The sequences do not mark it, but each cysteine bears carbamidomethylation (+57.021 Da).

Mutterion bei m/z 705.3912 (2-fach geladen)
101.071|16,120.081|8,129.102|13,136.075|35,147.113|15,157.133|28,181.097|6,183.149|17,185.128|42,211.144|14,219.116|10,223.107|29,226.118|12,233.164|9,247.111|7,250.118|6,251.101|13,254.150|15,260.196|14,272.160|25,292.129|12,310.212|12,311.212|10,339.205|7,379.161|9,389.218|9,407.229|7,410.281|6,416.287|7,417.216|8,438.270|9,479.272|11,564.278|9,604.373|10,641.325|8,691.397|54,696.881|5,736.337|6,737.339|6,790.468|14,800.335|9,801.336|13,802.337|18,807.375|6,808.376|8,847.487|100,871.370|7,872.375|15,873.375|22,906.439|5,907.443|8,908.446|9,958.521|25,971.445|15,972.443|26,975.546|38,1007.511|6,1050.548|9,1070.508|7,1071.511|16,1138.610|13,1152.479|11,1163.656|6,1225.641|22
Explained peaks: 147.113 y1+ +K, 260.196 y2+ +I, 416.287 y4+ +GV, 691.397 y7+ +SST, 790.468 y8+ +V, 847.487 y9+ +G, 975.546 y10+ +Q, 1138.610 y11+ +Y, 1225.641 y12+ +S, 185.128 b2+ +LA, 272.160 b3+ +S, 129.102 y1-H2O+, 958.521 y10-NH3+, 479.272 y10-H2O++, 254.150 b3-H2O+, 417.216 b4-H2O+, 157.133 a2+, 223.107 internal-SY-CO, 251.101 internal-SY, 292.129 internal-YQ, 379.161 internal-SYQ, 101.071 immonium Q, 136.075 immonium Y
Putative peptide: LASYQGVSSTGVIK (good, 90%)
Modifications: none
Share of listed intensity explained: 58%
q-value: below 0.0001
Order not fixed by the main ion series: L1-A2, S8-T10, G11-V12
Probably mixed in: GAPIVVAGGYGM[Oxidation]GSR, 2+, precursor 704.35. Ions: 226.118 b3+, 339.205 b4+, 438.270 b5+, 800.335 y8+, 871.370 y9+

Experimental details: The digest was prepared with trypsin. Instrument and fragmentation method: Orbitrap Exploris 480, HCD.